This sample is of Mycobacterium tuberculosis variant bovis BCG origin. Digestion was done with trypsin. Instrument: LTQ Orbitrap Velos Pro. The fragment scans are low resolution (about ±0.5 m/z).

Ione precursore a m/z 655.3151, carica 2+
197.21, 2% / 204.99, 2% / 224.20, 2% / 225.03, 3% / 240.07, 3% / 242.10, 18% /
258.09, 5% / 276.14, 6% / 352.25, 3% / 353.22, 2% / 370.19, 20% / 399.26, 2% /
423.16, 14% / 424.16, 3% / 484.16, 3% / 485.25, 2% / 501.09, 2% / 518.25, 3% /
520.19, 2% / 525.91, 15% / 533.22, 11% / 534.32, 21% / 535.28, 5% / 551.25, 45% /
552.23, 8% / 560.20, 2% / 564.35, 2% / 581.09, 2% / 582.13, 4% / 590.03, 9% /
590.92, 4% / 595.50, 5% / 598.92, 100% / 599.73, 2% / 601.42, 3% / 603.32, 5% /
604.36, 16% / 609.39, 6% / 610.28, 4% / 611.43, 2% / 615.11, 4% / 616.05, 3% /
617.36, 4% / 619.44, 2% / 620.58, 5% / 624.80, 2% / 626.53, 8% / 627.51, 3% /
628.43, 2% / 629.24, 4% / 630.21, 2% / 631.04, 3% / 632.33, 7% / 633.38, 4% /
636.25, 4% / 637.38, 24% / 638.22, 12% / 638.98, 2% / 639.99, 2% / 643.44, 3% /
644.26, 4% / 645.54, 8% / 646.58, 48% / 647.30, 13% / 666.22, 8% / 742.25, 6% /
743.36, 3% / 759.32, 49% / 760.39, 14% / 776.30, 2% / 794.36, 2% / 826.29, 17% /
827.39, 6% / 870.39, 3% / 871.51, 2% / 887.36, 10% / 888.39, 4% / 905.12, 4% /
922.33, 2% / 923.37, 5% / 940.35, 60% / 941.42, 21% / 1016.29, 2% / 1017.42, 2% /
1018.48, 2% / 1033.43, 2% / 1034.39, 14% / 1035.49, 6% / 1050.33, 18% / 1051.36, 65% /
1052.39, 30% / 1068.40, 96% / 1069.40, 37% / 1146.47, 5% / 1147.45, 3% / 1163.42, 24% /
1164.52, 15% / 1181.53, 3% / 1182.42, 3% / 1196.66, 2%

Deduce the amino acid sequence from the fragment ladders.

At charge 2+, a precursor m/z of 655.3151 gives a neutral mass of 1308.616 Da.

y fragments, read from the C-terminus, starting with one water and one proton (19.018):
y2 276.14: +257.12 = a gap that could be A + W, or C(+57.02) + P, or E + K/Q, or R + T
y3 423.16: +147.02 = F
y4 551.25: +128.09 = K/Q
y5 666.22: +114.97 = D
y6 826.29: +160.07 = C(+57.02)
y7 940.35: +114.06 = N
y8 1068.40: +128.05 = K/Q
The whole peptide (MH+) lies 241.22 above the last y ion, matching a gap that could be K/Q + L/I

b ions read from the N-terminal end; the starting point is a proton (1.007):
b2 242.10: +241.09 = a gap that could be K/Q + L/I
b3 370.19: +128.09 = K/Q
b4 484.16: +113.97 = N
b5 644.26: +160.10 = C(+57.02)
b6 759.32: +115.06 = D
b7 887.36: +128.04 = K/Q
b8 1034.39: +147.03 = F
b9 1163.42: +129.03 = E
Final b -> MH+ less water: 128.19 = K/Q

That gives <gap 241.09>(K/Q)NC[Carbamidomethyl]D(K/Q)FE(K/Q); these steps do not settle the rest.

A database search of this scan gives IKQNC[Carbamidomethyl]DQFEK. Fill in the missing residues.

The gap of 241.09 is IK, calculated 241.179.
The whole peptide comes to 1308.613 Da, against 1308.616 measured.

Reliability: confident
Fragment ions: b2-H2O (224.20) | b2-NH3 (225.03) | b2 (242.10) | y2-H2O (258.09) | y2 (276.14) | b3-H2O (352.25) | b3 (370.19) | y3 (423.16) | y3 isotope (424.16) | b4 (484.16) | y8-H2O 2+ (525.91) | y4-H2O (533.22) | y4 (551.25) | y4 isotope (552.23) | y9 2+ (598.92) | b5 (644.26) | precursor-H2O 2+ (646.58) | y5 (666.22) | b6-NH3 (742.25) | b6-NH3 isotope (743.36) | b6 (759.32) | b6 isotope (760.39) | y6 (826.29) | y6 isotope (827.39) | b7-NH3 (870.39) | b7-NH3 isotope (871.51) | b7 (887.36) | b7 isotope (888.39) | y7-H2O (922.33) | y7-NH3 (923.37) | y7 (940.35) | y7 isotope (941.42) | b8-NH3 (1017.42) | b8-NH3 isotope (1018.48) | b8 (1034.39) | b8 isotope (1035.49) | y8-H2O (1050.33) | y8-NH3 (1051.36) | y8-NH3 isotope (1052.39) | y8 (1068.40) | y8 isotope (1069.40) | b9-NH3 (1146.47) | b9-NH3 isotope (1147.45) | b9 (1163.42) | b9 isotope (1164.52)